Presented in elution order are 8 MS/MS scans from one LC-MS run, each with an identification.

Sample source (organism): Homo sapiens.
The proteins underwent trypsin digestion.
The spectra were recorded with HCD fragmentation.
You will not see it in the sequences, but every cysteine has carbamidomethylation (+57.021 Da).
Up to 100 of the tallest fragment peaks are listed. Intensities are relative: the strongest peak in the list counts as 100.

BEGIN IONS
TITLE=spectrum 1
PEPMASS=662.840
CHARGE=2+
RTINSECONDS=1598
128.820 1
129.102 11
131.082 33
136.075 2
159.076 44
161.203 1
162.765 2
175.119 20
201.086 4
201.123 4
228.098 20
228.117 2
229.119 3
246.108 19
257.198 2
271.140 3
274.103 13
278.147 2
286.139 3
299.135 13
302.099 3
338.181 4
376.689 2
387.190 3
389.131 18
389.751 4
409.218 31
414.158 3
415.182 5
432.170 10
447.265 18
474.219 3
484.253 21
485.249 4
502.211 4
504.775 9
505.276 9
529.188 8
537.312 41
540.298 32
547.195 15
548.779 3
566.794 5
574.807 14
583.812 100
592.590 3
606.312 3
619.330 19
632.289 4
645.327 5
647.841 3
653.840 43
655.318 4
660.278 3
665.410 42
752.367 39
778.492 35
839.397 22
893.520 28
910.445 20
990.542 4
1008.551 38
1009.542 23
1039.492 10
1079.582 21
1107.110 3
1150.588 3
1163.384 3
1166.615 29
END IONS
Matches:
#1 SASADDIKKAYR, 90%
Bonds covered: 11 of 11 | Protein match: DnaJ homolog subfamily B member 2 (DNAJB2, P25686) | Residues: 13-24
Peak annotations:
  131.082 a2
  136.075 imm(Y)
  159.076 b2
  175.119 y1
  201.123 int(DI-CO)
  228.098 b3-H2O
  229.119 int(DI)
  246.108 b3
  257.198 int(KK)
  274.103 int(SAD)
  299.135 b4-H2O
  302.099 int(ADD)
  338.181 y2
  389.131 int(SADD)
  389.751 y6²⁺
  409.218 y3
  414.158 b5-H2O
  415.182 int(ADDI)
  432.170 b5
  447.265 y7²⁺
  485.249 b10-H2O²⁺
  504.775 y8²⁺
  505.276 y8²⁺ isotope
  529.188 b6-H2O
  537.312 y4
  540.298 y9²⁺
  547.195 b6
  566.794 b11-H2O²⁺
  574.807 y10-H2O²⁺
  583.812 y10²⁺
  619.330 y11²⁺
  632.289 a7
  653.840 precursor-H2O²⁺
  660.278 b7
  665.410 y5
  778.492 y6
  893.520 y7
  990.542 y8-H2O
  1008.551 y8
  1079.582 y9
  1150.588 b11
  1166.615 y10

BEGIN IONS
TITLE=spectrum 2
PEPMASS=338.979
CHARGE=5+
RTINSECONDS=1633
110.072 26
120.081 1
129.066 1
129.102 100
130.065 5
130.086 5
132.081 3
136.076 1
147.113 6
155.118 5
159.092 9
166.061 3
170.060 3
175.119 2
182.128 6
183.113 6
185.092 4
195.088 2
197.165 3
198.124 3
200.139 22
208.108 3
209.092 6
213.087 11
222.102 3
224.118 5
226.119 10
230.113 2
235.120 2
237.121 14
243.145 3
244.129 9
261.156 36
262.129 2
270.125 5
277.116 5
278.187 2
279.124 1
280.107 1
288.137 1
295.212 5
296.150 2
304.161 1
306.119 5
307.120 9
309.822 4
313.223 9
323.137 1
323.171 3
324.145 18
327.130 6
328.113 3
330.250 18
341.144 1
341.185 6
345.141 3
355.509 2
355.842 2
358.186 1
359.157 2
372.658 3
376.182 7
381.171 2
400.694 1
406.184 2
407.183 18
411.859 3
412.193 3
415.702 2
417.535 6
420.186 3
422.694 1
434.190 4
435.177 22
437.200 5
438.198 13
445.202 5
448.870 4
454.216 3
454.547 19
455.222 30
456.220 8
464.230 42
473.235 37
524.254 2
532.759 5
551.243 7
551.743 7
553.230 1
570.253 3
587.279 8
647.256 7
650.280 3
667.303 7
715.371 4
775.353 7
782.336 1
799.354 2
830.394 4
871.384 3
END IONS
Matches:
#1 KALQWHPDKNPDNK, 99%
Bonds covered: 12 of 13 | Protein match: DnaJ homolog subfamily B member 2 (DNAJB2, P25686) | Residues: 26-39
Peak annotations:
  110.072 imm(H)
  129.102 y1-H2O
  130.086 y1-NH3
  147.113 y1
  159.092 imm(W)
  182.128 b2-H2O
  183.113 b2-NH3
  185.092 int(PD-CO)
  200.139 b2
  213.087 int(PD)
  235.120 int(HP)
  237.121 y4²⁺
  243.145 y2-H2O
  244.129 y2-NH3
  261.156 y2
  295.212 b3-H2O
  296.150 int(WH-CO)
  309.822 y8³⁺
  313.223 b3
  324.145 int(WH)
  327.130 int(NPD)
  355.509 y9³⁺
  355.842 y9³⁺ isotope
  358.186 y6²⁺
  359.157 y3-NH3
  376.182 y3
  415.702 y7²⁺
  417.535 y10³⁺
  455.222 y4-H2O
  464.230 y8²⁺
  473.235 y4
  532.759 y9²⁺
  570.253 y5-NH3
  587.279 y5
  667.303 int(PDKNPD)
  715.371 y6
  830.394 y7

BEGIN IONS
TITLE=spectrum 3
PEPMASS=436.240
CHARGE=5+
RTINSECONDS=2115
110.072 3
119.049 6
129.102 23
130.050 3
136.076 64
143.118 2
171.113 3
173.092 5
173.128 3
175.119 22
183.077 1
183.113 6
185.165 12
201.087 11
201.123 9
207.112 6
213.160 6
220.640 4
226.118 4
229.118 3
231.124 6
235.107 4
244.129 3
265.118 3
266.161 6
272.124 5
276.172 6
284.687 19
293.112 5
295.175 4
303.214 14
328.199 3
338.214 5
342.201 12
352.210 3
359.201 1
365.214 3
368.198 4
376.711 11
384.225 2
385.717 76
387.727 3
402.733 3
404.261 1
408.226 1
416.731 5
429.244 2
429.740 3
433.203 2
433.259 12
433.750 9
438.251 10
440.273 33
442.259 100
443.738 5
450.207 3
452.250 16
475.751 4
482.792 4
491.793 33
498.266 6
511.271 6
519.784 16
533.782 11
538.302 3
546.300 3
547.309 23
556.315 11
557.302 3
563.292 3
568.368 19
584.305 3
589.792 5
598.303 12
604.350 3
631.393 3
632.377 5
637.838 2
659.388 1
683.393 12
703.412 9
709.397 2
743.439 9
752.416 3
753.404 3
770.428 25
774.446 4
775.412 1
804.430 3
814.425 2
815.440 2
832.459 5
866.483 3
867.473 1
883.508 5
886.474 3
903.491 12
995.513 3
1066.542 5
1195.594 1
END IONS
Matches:
#1 KFKEVAEAYEVLSDKHKR, 99%
Bonds covered: 15 of 17 | Protein match: DnaJ homolog subfamily B member 2 (DNAJB2, P25686) | Residues: 45-62
Peak annotations:
  110.072 imm(H)
  136.076 imm(Y)
  143.118 int(VA-CO)
  171.113 int(VA)
  173.092 int(AE-CO)
  173.128 int(LS-CO)
  175.119 y1
  183.077 int(AE-H2O)
  183.113 int(LS-H2O)
  185.165 int(VL-CO)
  201.087 int(AE)
  201.123 int(LS)
  207.112 int(AY-CO)
  213.160 int(VL)
  220.640 y3²⁺
  229.118 int(EV)
  235.107 int(AY)
  244.129 int(DK)
  265.118 int(YE-CO)
  266.161 int(KH)
  272.124 int(AEA)
  276.172 b2
  284.687 y4²⁺
  293.112 int(YE)
  295.175 y7³⁺
  303.214 y2
  328.199 y8³⁺
  342.201 y5²⁺
  352.210 b6²⁺
  376.711 y6-H2O²⁺
  385.717 y6²⁺
  404.261 b3
  416.731 b7²⁺
  433.750 y7-NH3²⁺
  440.273 y3
  442.259 y7²⁺
  443.738 b8-NH3²⁺
  452.250 b8²⁺
  482.792 y8-H2O²⁺
  491.793 y8²⁺
  533.782 b9²⁺
  547.309 y9-H2O²⁺
  556.315 y9²⁺
  568.368 y4
  589.792 b10-NH3²⁺
  598.303 b10²⁺
  632.377 b5
  683.393 y5
  703.412 b6
  752.416 y6-H2O
  753.404 y6-NH3
  770.428 y6
  814.425 y14-NH3²⁺
  832.459 b7
  866.483 y7-NH3
  883.508 y7
  886.474 b8-NH3
  903.491 b8
  1195.594 b10

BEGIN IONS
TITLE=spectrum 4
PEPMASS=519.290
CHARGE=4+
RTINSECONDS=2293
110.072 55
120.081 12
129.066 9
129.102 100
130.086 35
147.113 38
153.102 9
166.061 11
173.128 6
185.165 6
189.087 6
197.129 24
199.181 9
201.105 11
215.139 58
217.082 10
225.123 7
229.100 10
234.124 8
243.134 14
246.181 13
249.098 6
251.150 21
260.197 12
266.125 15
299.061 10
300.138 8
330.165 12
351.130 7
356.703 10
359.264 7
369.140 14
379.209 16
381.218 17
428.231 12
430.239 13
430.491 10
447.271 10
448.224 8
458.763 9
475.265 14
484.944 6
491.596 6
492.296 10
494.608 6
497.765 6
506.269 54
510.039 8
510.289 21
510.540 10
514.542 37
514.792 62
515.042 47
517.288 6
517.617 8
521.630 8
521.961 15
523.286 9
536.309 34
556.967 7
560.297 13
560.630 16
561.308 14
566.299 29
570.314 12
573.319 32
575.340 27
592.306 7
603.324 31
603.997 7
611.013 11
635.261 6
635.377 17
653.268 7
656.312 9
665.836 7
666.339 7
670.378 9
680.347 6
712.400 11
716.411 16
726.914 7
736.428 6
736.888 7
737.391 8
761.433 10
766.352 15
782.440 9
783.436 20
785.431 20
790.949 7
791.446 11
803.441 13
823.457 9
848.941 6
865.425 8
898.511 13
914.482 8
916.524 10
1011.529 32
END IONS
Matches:
#1 EIIHQLSIKPMAHSELVK via the M+1 peak, 90%
Bonds covered: 14 of 17 | Protein match: E3 ubiquitin-protein ligase UBR2 (UBR2, Q8IWV8) | Residues: 781-798
Peak annotations:
  110.072 imm(H)
  129.102 y1-H2O
  130.086 y1-NH3
  147.113 y1
  189.087 int(SE-CO)
  201.105 int(PM-CO)
  215.139 a2
  217.082 int(SE)
  225.123 b2-H2O
  229.100 int(PM)
  243.134 b2
  246.181 y2
  251.150 int(IH)
  266.125 int(HQ)
  300.138 int(PMA)
  330.165 int(SEL)
  356.703 y6²⁺
  359.264 y3
  379.209 int(IHQ)
  428.231 int(KPMA)
  430.239 y15⁴⁺
  430.491 y15⁴⁺ isotope
  458.763 b8-H2O²⁺
  475.265 b4-H2O
  484.944 y13³⁺
  492.296 int(IIHQ)
  506.269 y9²⁺
  514.542 precursor-H2O⁴⁺
  514.792 precursor-NH3⁴⁺
  515.042 precursor-NH3⁴⁺ isotope
  561.308 y10-H2O²⁺
  570.314 y10²⁺
  573.319 y15³⁺
  575.340 y5
  603.324 b5-H2O
  611.013 y16³⁺
  653.268 int(PMAHSE)
  670.378 y12²⁺
  712.400 y6
  716.411 b6-H2O
  726.914 y13²⁺
  782.440 y14-NH3²⁺
  783.436 y7
  790.949 y14²⁺
  791.446 y14²⁺ isotope
  803.441 b7-H2O
  848.941 b15-H2O²⁺
  914.482 y8
  916.524 b8-H2O
  1011.529 y9

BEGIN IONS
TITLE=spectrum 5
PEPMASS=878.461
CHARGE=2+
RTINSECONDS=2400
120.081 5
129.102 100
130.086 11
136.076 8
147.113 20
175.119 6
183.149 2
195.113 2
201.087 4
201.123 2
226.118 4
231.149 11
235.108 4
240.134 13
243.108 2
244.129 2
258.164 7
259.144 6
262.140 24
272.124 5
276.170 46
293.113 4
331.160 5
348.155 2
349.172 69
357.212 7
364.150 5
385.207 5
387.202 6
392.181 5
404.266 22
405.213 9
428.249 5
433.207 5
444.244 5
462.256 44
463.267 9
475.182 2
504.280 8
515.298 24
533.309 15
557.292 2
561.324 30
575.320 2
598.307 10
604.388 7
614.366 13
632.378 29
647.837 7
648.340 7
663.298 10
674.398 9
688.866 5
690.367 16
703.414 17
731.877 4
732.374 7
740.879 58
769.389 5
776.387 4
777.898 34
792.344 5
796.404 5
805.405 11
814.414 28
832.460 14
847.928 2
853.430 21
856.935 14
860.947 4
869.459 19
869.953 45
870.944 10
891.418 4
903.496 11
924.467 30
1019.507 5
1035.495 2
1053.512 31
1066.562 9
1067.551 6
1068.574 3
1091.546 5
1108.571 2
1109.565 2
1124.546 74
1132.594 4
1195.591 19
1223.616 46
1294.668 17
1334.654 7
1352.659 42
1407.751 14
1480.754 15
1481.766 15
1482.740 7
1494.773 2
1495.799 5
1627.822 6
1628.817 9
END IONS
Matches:
#1 KFKEVAEAYEVLSDK, 99%
Bonds covered: 14 of 14 | Protein match: DnaJ homolog subfamily B member 2 (DNAJB2, P25686) | Residues: 45-59
Peak annotations:
  120.081 imm(F)
  129.102 y1-H2O
  130.086 y1-NH3
  136.076 imm(Y)
  147.113 y1
  201.087 int(AE)
  201.123 int(LS)
  235.108 int(AY)
  244.129 y2-H2O
  258.164 b2-H2O
  259.144 b2-NH3
  262.140 y2
  272.124 int(AEA)
  276.170 b2
  293.113 int(YE)
  331.160 y3-H2O
  349.172 y3
  357.212 int(KEV)
  364.150 int(EAY)
  387.202 int(FKE-H2O)
  392.181 int(YEV)
  404.266 b3
  405.213 int(FKE)
  428.249 int(KEVA)
  444.244 y4-H2O
  462.256 y4
  504.280 int(FKEV)
  515.298 b4-H2O
  533.309 b4
  561.324 y5
  598.307 b10²⁺
  614.366 b5-H2O
  632.378 b5
  647.837 b11²⁺
  648.340 b11²⁺ isotope
  690.367 y6
  703.414 b6
  731.877 y13-H2O²⁺
  732.374 y13-NH3²⁺
  740.879 y13²⁺
  796.404 b14-H2O²⁺
  805.405 b14²⁺
  814.414 y14²⁺
  832.460 b7
  853.430 y7
  869.459 precursor-H2O²⁺
  869.953 precursor-NH3²⁺
  903.496 b8
  924.467 y8
  1035.495 y9-H2O
  1053.512 y9
  1066.562 b9
  1124.546 y10
  1195.591 b10
  1223.616 y11
  1294.668 b11
  1334.654 y12-H2O
  1352.659 y12
  1407.751 b12
  1480.754 y13
  1481.766 y13 isotope
  1494.773 b13
  1627.822 y14
  1628.817 y14 isotope

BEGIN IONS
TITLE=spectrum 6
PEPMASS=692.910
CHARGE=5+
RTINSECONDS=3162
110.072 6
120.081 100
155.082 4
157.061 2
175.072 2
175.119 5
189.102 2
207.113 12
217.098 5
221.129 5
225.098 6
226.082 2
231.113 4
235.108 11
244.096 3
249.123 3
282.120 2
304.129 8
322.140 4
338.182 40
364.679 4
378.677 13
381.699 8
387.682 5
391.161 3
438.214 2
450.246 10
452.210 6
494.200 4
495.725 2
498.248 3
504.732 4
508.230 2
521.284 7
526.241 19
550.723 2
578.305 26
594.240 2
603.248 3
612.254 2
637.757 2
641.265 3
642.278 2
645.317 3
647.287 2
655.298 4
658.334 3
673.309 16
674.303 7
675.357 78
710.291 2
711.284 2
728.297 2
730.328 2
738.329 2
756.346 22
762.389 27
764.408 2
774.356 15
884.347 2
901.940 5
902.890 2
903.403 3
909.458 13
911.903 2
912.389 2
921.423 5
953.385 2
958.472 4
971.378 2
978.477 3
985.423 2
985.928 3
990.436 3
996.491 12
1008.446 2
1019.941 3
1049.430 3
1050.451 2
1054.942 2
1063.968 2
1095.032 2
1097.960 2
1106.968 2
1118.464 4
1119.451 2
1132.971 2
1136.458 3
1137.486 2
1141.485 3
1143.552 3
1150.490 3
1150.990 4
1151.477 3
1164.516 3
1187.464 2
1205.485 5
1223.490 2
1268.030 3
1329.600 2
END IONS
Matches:
#1 HSGPFFTFSSSFPGHSDFSSSSFSFSPGAGAFR, 99%
Bonds covered: 19 of 32 | Protein match: DnaJ homolog subfamily B member 2 (DNAJB2, P25686) | Residues: 133-165
Peak annotations:
  110.072 imm(H)
  120.081 imm(F)
  155.082 int(GP)
  157.061 int(SS-H2O)
  175.072 int(SS)
  175.119 y1
  207.113 int(FS-CO)
  217.098 int(FS-H2O)
  221.129 int(FT-CO)
  225.098 b2
  231.113 int(FT-H2O)
  235.108 int(FS)
  249.123 int(FT)
  282.120 b3
  304.129 int(FSS-H2O)
  322.140 int(FSS)
  338.182 y7²⁺
  378.677 b7-H2O²⁺
  381.699 y8²⁺
  387.682 b7²⁺
  450.246 y4
  452.210 b8-H2O²⁺
  494.200 int(PGHSD)
  495.725 b9-H2O²⁺
  498.248 a5
  504.732 b9²⁺
  508.230 b5-H2O
  521.284 y5
  526.241 b5
  578.305 y6
  641.265 int(PGHSDF)
  645.317 a6
  655.298 b6-H2O
  658.334 y7-NH3
  673.309 b6
  675.357 y7
  756.346 b7-H2O
  762.389 y8
  774.356 b7
  902.890 b17-H2O²⁺
  909.458 y9
  911.903 b17²⁺
  912.389 y18-NH3²⁺
  921.423 b8
  978.477 y10-H2O
  985.423 b18²⁺
  985.928 b18²⁺ isotope
  996.491 y10
  1019.941 b19-H2O²⁺
  1106.968 b21-H2O²⁺
  1143.552 y11
  1150.490 b22-H2O²⁺
  1150.990 b22-H2O²⁺ isotope
  1164.516 b11-H2O
  1329.600 b12

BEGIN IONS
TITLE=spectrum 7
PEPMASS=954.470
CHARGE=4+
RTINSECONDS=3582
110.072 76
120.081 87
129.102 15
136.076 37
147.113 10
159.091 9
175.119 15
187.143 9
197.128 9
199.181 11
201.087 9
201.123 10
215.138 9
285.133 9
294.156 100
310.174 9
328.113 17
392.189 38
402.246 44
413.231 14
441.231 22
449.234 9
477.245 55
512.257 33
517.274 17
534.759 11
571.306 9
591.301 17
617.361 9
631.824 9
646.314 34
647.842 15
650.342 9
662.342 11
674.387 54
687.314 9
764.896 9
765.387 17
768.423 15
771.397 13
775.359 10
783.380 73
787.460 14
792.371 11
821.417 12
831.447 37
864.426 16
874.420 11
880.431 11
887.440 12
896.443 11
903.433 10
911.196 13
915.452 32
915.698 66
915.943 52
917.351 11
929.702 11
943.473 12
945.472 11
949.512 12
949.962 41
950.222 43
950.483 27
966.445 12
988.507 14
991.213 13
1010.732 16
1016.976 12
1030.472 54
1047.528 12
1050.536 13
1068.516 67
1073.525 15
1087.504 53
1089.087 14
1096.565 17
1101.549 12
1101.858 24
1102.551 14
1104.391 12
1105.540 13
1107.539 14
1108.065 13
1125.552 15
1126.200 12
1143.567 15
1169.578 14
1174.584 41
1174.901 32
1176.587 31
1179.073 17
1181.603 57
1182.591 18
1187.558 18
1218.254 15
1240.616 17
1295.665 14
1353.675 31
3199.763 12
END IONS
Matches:
#1 VGHFASQFLGYQQHDSQ[+0.9840]ELLSFLLDGLHEDLNR, 98%
Bonds covered: 24 of 32 | Protein match: Ubiquitin carboxyl-terminal hydrolase 11 (USP11, P51784) | Residues: 386-418
Peak annotations:
  110.072 imm(H)
  120.081 imm(F)
  129.102 a2
  136.076 imm(Y)
  175.119 y1
  201.123 int(LS)
  285.133 int(HF)
  294.156 b3
  392.189 y6²⁺
  402.246 y3
  413.231 a4
  441.231 b4
  477.245 y8²⁺
  512.257 b5
  517.274 y4
  534.759 y9²⁺
  591.301 y10²⁺
  646.314 y5
  647.842 y11²⁺
  764.896 y13²⁺
  783.380 y6
  792.371 b14-NH3²⁺
  821.417 y14²⁺
  874.420 b8
  896.443 y7
  915.452 y31⁴⁺
  915.698 y31⁴⁺ isotope
  915.943 y31⁴⁺ 2nd isotope
  929.702 y32⁴⁺
  949.962 precursor-H2O⁴⁺
  950.222 precursor-NH3⁴⁺
  966.445 b17²⁺
  1050.536 y18²⁺
  1068.516 y9
  1087.504 b19²⁺
  1101.858 y28³⁺
  1108.065 y19²⁺
  1125.552 y29³⁺
  1174.584 y30³⁺
  1176.587 y20²⁺
  1181.603 y10
  1187.558 b21²⁺
  1240.616 y21²⁺

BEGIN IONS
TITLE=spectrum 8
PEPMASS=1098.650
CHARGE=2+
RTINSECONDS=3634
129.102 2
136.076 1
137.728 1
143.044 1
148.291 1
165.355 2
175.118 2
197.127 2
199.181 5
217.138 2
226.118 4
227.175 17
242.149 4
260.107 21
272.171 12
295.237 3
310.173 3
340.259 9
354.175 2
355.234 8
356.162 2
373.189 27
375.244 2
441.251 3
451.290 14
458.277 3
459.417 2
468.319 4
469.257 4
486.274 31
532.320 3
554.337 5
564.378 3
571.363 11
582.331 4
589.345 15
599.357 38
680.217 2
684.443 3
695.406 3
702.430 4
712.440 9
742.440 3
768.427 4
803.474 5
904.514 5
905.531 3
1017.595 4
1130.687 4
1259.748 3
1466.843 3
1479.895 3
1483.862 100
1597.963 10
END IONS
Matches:
#1 LIMQLIPQQLLTTLGPLFR via the M+1 peak, 90%
Bonds covered: 12 of 18
Peak annotations:
  175.118 y1
  199.181 a2
  226.118 int(PQ)
  227.175 b2
  242.149 int(QL)
  260.107 int(MQ)
  354.175 int(PQQ)
  355.234 int(QLI)
  373.189 int(IMQ)
  458.277 a4
  486.274 b4
  532.320 y4
  571.363 a5
  582.331 b5-NH3
  589.345 y5
  599.357 b5
  684.443 a6
  695.406 b6-NH3
  702.430 y6
  712.440 b6
  742.440 y13²⁺
  803.474 y7
  904.514 y8
  1017.595 y9
  1130.687 y10
  1466.843 y13-NH3
  1483.862 y13